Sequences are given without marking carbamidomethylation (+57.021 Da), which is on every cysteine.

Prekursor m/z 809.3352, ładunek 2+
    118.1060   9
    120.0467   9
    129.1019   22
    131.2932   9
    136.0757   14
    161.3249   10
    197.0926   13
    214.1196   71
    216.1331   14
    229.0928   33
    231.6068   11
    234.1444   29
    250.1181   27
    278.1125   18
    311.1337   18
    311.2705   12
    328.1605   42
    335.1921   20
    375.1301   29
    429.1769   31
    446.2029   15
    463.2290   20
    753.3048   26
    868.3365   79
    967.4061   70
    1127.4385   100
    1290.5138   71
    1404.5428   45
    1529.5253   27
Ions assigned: y2 +SK at 234.1444, y3 +T at 335.1921, y6 +CEE at 753.3048, y7 +D at 868.3365, y8 +V at 967.4061, y9 +C at 1127.4385, y10 +Y at 1290.5138, y11 +N at 1404.5428, b2 +VN at 214.1196, b3 +N at 328.1605, y1-H2O at 129.1019, y2-H2O at 216.1331, b2-NH3 at 197.0926, b3-NH3 at 311.1337, int. NN at 229.0928, int. NY-CO at 250.1181, int. NY at 278.1125, Imm-Y at 136.0757
First choice: VNNYCVDCEETSK, 99%
Theoretical neutral mass: 1616.6447 Da
Precursor error: +6.9 ppm
Bond coverage: 8 of 12
Taxon: Mus musculus
Neutral mass: 1616.656 Da

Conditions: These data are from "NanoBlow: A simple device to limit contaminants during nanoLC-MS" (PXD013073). Source organism: Mus musculus. enzyme=trypsin. Mass spectrometer Q Exactive, fragmentation HCD.